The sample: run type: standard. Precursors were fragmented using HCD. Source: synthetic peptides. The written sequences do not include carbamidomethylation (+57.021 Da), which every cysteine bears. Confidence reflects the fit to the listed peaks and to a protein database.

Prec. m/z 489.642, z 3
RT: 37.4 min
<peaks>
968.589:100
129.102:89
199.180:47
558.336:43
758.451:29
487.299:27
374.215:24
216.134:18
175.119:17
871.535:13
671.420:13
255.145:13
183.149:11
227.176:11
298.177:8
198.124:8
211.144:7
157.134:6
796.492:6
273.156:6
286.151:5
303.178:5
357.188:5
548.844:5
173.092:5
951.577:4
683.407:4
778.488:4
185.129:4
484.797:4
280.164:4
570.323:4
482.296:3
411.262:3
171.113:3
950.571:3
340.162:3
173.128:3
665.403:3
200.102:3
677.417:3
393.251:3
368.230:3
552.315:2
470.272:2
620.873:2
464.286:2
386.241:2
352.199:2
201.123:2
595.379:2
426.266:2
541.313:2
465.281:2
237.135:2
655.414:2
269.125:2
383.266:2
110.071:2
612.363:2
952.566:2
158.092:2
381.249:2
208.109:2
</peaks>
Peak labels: 968.59 -> y9, 199.18 -> a2, 558.34 -> y5, 758.45 -> y7, 487.30 -> y4, 374.22 -> y3, 216.13 -> int(SK), 175.12 -> y1, 871.54 -> y8, 671.42 -> y6, 255.15 -> int(GSK-H2O), 183.15 -> int(PL-CO), 227.18 -> b2, 298.18 -> int(PLS), 198.12 -> int(SK-H2O), 211.14 -> int(PL), 157.13 -> int(IA-CO), 796.49 -> b8, 273.16 -> int(GSK), 286.15 -> y2-NH3, 303.18 -> y2, 357.19 -> y3-NH3, 548.84 -> y10^2, 778.49 -> b8-H2O, 185.13 -> int(IA), 484.80 -> y9^2, 280.16 -> int(PLS-H2O), 482.30 -> b5-NH3, 411.26 -> int(PLSI), 171.11 -> int(LG), 950.57 -> y9-H2O, 173.13 -> int(LS-CO), 200.10 -> int(AQ), 677.42 -> y13^2, 470.27 -> y4-NH3, 620.87 -> y12^2, 386.24 -> int(LGSK), 201.12 -> int(LS), 595.38 -> int(PLSIAL), 541.31 -> y5-NH3, 612.36 -> y12-NH3^2, 158.09 -> y1-NH3
Interpretation: ILGSKPLSIALAQR
How sure: very strong, 99%
Modified residues: none
Formula: C66H119N19O18
Monoisotopic mass: 1465.8980 Da
Cleavages seen: 12 of 13
Observed mass: 1465.904 Da
Stretches of unproven order: G3-S4